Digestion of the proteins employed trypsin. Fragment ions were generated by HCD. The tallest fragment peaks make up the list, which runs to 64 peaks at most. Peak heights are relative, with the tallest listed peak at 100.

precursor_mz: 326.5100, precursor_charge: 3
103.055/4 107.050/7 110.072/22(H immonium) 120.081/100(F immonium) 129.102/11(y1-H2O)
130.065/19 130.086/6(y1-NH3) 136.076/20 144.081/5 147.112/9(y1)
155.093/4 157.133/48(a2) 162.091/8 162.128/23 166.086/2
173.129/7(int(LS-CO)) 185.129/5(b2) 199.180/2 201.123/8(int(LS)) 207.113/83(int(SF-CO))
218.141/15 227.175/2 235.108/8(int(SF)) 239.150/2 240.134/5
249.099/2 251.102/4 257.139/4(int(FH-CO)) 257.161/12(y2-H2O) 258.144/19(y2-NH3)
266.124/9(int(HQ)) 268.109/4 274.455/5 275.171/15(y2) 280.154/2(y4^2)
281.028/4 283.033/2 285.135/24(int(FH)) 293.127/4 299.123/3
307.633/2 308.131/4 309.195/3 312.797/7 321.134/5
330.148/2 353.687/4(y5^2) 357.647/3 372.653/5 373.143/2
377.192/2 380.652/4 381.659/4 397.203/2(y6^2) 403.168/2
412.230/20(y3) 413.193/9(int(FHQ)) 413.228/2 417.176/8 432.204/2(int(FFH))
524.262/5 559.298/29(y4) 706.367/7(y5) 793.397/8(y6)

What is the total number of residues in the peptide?
Residue count: 8.

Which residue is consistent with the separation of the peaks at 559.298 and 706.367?
Observed difference: 147.069. Matching residue: phenylalanine (F). Residue mass: 147.068.

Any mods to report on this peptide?
No reportable modification.

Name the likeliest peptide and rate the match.
ALSFFHQK
Reliability: firm

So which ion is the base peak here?
Ion F immonium is the peak at m/z 120.081: the immonium ion of phenylalanine.

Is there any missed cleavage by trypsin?
None present.

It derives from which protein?
Semaphorin-4A (SEMA4A, Q9H3S1), residues 52 to 59.

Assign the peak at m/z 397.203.
For m/z 397.203, the assignment is y6^2: the last 6 residues (SFFHQK), charge 2+.